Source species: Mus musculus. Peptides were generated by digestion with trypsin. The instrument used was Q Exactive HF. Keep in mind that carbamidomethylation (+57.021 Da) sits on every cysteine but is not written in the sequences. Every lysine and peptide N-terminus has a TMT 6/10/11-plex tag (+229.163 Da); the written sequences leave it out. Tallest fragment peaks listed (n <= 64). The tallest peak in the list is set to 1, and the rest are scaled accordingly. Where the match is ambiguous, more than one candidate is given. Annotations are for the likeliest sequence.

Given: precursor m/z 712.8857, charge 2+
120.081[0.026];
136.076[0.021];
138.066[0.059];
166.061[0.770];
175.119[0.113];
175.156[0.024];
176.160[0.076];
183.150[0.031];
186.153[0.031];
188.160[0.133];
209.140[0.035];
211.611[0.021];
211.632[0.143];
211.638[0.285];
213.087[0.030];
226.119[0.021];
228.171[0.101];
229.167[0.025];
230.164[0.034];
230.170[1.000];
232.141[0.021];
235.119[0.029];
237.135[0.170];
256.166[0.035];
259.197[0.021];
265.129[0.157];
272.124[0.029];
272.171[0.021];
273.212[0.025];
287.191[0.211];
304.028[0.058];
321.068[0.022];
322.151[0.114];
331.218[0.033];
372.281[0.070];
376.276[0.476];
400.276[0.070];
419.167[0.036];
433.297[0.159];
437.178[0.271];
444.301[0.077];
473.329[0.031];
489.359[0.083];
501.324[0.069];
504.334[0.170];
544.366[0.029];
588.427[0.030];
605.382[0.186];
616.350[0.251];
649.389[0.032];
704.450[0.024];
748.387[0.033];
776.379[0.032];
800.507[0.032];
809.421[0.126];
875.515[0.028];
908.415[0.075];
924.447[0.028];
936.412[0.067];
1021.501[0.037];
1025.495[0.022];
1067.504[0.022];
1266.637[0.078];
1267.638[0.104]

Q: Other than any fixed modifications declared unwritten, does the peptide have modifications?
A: No, none to report.

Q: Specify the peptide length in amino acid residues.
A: 8 amino acid residues.

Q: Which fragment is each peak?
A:
y1 +K: 376.276
y2 +L: 489.359
y3 +C: 649.389
y4 +C: 809.421
y5 +D: 924.447
y6 +T: 1025.495
b1 +G: 287.191
b2 +L: 400.276
b3 +T: 501.324
b4 +D: 616.350
b5 +C: 776.379
b6 +C: 936.412
a1: 259.197
a2: 372.281
a3: 473.329
a5: 748.387
a6: 908.415
tag ion: 230.170

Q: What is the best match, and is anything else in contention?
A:
* GLTDCCLK (confidence 99%)